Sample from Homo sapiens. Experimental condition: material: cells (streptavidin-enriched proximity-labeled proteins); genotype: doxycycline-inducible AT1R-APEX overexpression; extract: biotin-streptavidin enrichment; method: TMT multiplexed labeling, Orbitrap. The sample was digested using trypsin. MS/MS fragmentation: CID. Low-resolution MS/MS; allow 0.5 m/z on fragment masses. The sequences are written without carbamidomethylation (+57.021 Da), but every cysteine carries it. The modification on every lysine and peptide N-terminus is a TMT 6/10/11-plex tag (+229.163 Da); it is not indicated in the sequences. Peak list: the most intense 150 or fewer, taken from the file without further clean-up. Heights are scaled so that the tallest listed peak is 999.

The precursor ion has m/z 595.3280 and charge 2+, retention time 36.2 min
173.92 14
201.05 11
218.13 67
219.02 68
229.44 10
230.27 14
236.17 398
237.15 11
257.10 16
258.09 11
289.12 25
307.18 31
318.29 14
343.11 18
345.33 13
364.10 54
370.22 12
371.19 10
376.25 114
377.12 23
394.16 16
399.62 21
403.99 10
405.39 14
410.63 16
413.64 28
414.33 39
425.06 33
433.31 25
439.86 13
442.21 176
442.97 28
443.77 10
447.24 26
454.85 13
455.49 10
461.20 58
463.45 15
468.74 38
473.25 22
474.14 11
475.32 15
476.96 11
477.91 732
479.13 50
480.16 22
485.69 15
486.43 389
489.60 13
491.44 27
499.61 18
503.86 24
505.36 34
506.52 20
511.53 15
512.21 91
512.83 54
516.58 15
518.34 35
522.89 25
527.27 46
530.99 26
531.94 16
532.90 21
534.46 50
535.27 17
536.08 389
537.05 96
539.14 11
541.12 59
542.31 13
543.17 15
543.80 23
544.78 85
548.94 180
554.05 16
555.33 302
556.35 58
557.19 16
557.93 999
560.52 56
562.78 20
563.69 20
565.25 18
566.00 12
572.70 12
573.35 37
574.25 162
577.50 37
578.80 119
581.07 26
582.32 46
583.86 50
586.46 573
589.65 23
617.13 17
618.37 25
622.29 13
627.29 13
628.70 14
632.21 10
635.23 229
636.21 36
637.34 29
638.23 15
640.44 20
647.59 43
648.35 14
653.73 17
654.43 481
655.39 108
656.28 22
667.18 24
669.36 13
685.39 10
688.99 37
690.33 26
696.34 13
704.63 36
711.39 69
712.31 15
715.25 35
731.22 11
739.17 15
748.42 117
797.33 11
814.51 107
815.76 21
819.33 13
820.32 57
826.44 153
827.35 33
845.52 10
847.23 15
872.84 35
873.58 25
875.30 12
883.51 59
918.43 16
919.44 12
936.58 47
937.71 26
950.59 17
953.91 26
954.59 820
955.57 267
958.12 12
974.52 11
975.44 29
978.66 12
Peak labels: 236.17 (y2), 307.18 (y3), 364.10 (y4), 536.08 (y6), 635.23 (y7), 748.42 (y8), 442.21 (b2), 555.33 (b3), 654.43 (b4), 711.39 (b5), 826.44 (b6), 883.51 (b7), 954.59 (b8), 936.58 (b8-H2O), 414.33 (a2), 527.27 (a3), 586.46 (parent-H2O²⁺), 537.05 (y6 isotope), 556.35 (b3 isotope), 636.21 (y7 isotope), 655.39 (b4 isotope), 712.31 (b5 isotope), 827.35 (b6 isotope), 937.71 (b8-H2O isotope), 955.57 (b8 isotope)
Possible peptides: {"LVIVGDGACG": "99%"}
PTMs: only the fixed ones
Calculated monoisotopic mass: 1188.6375 Da
Precursor error: +3.3 ppm
Matched intensity: 45%
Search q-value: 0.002
Precursor neutral mass: 1188.641 Da
Termini: one end was not made by the enzyme
Order not shown by the fragments: L1-V2, C9-G10